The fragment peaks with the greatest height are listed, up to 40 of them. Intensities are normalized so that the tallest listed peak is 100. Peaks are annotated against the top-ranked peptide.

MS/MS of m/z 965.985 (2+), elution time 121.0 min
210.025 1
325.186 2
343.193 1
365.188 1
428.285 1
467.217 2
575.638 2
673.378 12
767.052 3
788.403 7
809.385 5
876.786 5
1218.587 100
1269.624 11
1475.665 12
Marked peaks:
325.186	b4-H2O
343.193	b4
673.378	y5
788.403	y6
1218.587	y10
1475.665	y12
Proposed sequence: LGTALEQPAFDDFLTHR (0.90)
PTMs: none
Backbone bonds with an ion: 5 of 16
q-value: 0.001
Source protein: Glycosyltransferase subfamily 4-like N-terminal domain-containing protein (CHLRE_12g516550v5, A0A2K3D3T2)
Organism: Chlamydomonas reinhardtii
Measured neutral mass: 1929.955 Da
Order taken from the database: L1-A4, E6-Q7, P8-D11, F13-R17

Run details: In terms of species, the sample is from Chlamydomonas reinhardtii. Recorded for this sample: material: isolated lipid droplets; treatment: nitrogen starvation; genotype: abhd1-2 knockout. Proteolytic enzyme: trypsin. Run on Q Exactive HF.